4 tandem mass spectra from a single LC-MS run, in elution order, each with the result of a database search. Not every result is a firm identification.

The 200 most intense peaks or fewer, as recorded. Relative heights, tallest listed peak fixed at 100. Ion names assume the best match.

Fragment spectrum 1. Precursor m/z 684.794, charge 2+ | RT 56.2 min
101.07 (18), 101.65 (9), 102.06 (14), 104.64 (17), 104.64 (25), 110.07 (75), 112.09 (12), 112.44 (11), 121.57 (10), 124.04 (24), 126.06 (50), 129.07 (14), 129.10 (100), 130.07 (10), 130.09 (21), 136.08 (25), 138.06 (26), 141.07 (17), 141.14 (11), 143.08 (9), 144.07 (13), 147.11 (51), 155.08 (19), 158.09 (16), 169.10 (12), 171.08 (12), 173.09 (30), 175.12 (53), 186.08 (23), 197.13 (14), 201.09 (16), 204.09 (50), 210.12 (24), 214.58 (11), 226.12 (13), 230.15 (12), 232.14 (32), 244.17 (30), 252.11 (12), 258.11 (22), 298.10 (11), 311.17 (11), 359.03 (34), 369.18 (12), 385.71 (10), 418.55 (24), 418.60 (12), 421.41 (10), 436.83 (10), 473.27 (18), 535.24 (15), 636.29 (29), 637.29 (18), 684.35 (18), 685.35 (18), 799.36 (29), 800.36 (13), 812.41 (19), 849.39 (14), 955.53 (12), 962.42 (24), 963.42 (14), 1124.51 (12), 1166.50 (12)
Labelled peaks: 175.12 -> y1 +R; 232.14 -> y2 +G; 535.24 -> y5 +STD; 636.29 -> y6 +T; 799.36 -> y7 +Y; 962.42 -> y8 +Y; 1166.50 -> y10 +GM(ox); 201.09 -> b2 +AE; 258.11 -> b3 +G; 158.09 -> y1-NH3; 173.09 -> a2; 102.06 -> imm(E); 112.09 -> imm(R-NH3); 136.08 -> imm(Y); 637.29 -> y6 M+1; 800.36 -> y7 M+1; 963.42 -> y8 M+1
Best candidate: AEGM(ox)YYTSTDGR at M+2 (0.90)
Modified residues: oxidation on M4 | Molecular formula: C56H83N15O23S | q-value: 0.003 | Species: Bordetella bronchiseptica | Stretches of unproven order: A1-E2, S8-D10

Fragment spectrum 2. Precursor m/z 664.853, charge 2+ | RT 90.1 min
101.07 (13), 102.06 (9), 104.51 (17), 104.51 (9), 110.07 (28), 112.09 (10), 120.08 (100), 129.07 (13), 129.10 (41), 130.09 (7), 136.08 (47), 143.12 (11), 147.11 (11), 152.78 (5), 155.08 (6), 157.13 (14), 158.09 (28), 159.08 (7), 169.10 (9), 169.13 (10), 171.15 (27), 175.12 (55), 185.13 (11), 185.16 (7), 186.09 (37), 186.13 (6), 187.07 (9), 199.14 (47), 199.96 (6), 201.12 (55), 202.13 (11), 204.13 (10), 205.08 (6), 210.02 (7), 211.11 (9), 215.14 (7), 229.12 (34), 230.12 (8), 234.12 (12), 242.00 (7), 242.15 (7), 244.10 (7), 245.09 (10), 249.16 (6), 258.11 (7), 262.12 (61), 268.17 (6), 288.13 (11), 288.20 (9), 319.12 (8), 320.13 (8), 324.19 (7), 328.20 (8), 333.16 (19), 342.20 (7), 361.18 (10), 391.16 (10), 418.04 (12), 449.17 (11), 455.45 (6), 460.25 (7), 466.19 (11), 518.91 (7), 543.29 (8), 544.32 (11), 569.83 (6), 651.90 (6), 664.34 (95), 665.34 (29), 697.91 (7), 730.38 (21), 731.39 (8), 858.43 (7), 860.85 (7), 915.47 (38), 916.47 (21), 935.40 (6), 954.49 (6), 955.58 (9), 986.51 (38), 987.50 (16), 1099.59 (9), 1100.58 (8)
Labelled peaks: 175.12 -> y1 +R; 288.20 -> y2 +L; 544.32 -> y5 +QAG; 730.38 -> y7 +GE; 858.43 -> y9 +GA; 915.47 -> y10 +G; 986.51 -> y11 +A; 1099.59 -> y12 +I; 229.12 -> b2 +EV; 342.20 -> b3 +I; 158.09 -> y1-NH3; 328.20 -> y3-NH3; 211.11 -> b2-H2O; 324.19 -> b3-H2O; 102.06 -> a1; 201.12 -> a2; 186.09 -> int(AGG); 242.15 -> int(IAG); 258.11 -> int(AGE); 101.07 -> imm(Q); 112.09 -> imm(R-NH3); 202.13 -> a2 M+1; 230.12 -> b2 M+1; 916.47 -> y10 M+1; 987.50 -> y11 M+1
Best candidate: EVIAGGAGEQAGLR at M+1 (0.99)
Modified residues: none | Molecular formula: C55H94N18O20 | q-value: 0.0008 | Species: Bordetella bronchiseptica | Stretches of unproven order: E1-V2, G6-A7, G8-E9, Q10-G12

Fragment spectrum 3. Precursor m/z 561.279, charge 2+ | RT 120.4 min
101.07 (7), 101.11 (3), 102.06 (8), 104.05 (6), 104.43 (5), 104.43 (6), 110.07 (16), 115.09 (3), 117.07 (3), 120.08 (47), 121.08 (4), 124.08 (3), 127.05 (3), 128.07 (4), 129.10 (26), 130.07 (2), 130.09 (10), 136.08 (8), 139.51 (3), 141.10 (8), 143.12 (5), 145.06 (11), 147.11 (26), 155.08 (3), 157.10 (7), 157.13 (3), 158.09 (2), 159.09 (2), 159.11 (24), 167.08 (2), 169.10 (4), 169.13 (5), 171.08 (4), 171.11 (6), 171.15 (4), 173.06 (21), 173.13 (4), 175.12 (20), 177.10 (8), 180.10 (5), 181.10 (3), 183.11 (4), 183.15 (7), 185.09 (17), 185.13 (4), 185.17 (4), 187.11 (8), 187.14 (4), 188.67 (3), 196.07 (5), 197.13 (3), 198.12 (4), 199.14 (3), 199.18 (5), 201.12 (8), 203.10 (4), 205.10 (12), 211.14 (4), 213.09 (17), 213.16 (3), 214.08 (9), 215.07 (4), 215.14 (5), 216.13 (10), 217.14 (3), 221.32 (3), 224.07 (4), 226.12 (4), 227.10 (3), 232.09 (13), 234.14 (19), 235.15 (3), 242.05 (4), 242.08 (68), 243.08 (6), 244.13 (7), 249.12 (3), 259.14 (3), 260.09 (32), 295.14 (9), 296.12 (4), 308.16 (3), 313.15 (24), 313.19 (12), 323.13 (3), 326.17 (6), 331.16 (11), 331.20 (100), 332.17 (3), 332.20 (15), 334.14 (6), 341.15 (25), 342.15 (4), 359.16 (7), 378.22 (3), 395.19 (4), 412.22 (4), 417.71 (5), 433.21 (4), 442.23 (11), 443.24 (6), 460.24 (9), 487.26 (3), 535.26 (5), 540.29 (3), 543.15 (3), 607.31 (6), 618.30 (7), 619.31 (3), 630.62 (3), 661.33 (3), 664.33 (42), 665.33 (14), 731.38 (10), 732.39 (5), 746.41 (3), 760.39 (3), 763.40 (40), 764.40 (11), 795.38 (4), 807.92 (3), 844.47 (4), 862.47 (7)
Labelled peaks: 147.11 -> y1 +K; 234.14 -> y2 +S; 331.20 -> y3 +P; 460.24 -> y4 +E; 607.31 -> y5 +F; 664.33 -> y6 +G; 763.40 -> y7 +V; 862.47 -> y8 +V; 173.06 -> b2 +N(deam)G; 260.09 -> b3 +S; 359.16 -> b4 +V; 129.10 -> y1-H2O; 130.09 -> y1-NH3; 216.13 -> y2-H2O; 313.19 -> y3-H2O; 442.23 -> y4-H2O; 242.08 -> b3-H2O; 341.15 -> b4-H2O; 145.06 -> a2; 232.09 -> a3; 331.16 -> a4; 157.10 -> int(VG); 159.11 -> int(SV-CO); 167.08 -> int(PS-H2O); 169.10 -> int(SV-H2O); 171.15 -> int(VV-CO); 177.10 -> int(GF-CO); 185.09 -> int(PS); 187.11 -> int(SV); 199.14 -> int(VV); 205.10 -> int(GF); 226.12 -> int(GSV-H2O); 227.10 -> int(EP); 244.13 -> int(GSV); 334.14 -> int(GFE); 433.21 -> int(VGFE); 101.11 -> imm(K); 102.06 -> imm(E); 120.08 -> imm(F); 121.08 -> imm(F) M+1; 217.14 -> y2-H2O M+1; 243.08 -> b3-H2O M+1; 332.17 -> a4 M+1; 332.20 -> y3 M+1; 342.15 -> b4-H2O M+1; 443.24 -> y4-H2O M+1; 665.33 -> y6 M+1; 764.40 -> y7 M+1
Best candidate: N(deam)GSVVGFEPSK (0.99)
Modified residues: deamidation on N1 | Molecular formula: C49H76N12O18 | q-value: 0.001 | Species: Bordetella bronchiseptica | Stretches of unproven order: N1-G2

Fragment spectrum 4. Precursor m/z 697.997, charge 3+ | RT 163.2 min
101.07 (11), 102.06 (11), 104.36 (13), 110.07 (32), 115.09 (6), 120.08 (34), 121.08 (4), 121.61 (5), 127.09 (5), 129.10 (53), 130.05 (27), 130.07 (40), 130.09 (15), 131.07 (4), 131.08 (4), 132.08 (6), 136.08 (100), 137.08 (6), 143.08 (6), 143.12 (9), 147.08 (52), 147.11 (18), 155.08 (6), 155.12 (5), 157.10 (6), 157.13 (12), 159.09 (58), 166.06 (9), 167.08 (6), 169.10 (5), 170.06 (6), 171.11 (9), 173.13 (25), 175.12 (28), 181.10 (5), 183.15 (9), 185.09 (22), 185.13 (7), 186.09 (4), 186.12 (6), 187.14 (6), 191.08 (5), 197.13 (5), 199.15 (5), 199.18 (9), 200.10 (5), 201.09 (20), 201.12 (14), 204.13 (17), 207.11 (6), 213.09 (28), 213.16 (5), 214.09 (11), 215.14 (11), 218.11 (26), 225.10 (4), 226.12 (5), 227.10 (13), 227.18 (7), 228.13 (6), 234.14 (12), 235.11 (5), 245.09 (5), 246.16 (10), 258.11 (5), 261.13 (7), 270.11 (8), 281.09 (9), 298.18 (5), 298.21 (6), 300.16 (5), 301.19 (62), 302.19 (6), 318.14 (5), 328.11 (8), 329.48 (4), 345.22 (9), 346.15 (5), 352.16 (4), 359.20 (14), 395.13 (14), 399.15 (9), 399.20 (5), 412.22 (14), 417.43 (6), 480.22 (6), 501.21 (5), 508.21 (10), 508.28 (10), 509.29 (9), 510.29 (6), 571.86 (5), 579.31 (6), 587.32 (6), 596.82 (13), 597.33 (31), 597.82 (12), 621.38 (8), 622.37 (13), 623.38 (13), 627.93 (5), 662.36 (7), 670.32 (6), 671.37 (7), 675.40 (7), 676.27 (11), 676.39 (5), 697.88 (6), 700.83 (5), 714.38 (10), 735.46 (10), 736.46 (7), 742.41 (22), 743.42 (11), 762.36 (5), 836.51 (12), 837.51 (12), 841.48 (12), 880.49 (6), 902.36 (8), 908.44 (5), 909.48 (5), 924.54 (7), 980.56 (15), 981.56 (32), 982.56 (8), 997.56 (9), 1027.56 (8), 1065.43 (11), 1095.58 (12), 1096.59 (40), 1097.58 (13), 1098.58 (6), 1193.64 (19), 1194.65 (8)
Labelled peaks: 147.11 -> y1 +K; 204.13 -> y2 +G; 301.19 -> y3 +P; 671.37 -> y6 +EIQ; 742.41 -> y7 +A; 841.48 -> y8 +V; 1027.56 -> y9 +W; 676.27 -> b7; 902.36 -> b9 +PE; 1065.43 -> b10 +Y; 129.10 -> y1-H2O; 130.09 -> y1-NH3; 186.12 -> y2-H2O; 412.22 -> y4-NH3; 300.16 -> int(VAE); 101.07 -> imm(Q); 102.06 -> imm(E); 136.08 -> imm(Y); 159.09 -> imm(W); 137.08 -> imm(Y) M+1; 302.19 -> y3 M+1
Best candidate: M(ox)GN(deam)GKGNPEYWVAEIQPGK (0.75) or M(ox)GNGKGN(deam)PEYWVAEIQPGK (0.20)
Too few site-determining ions to place the modification firmly.
Species: Bordetella bronchiseptica

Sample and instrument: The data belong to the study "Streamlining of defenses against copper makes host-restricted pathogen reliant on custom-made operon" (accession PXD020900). The specimen is from Bordetella bronchiseptica. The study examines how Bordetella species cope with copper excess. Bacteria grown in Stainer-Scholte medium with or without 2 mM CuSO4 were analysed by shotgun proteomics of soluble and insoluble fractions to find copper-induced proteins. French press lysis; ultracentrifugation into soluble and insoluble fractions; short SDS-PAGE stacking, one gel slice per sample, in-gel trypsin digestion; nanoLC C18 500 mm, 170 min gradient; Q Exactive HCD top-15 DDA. Experimental condition: material: cells; medium: Stainer-Scholte medium. The proteins had been digested by trypsin. Instrument for these spectra: Q Exactive.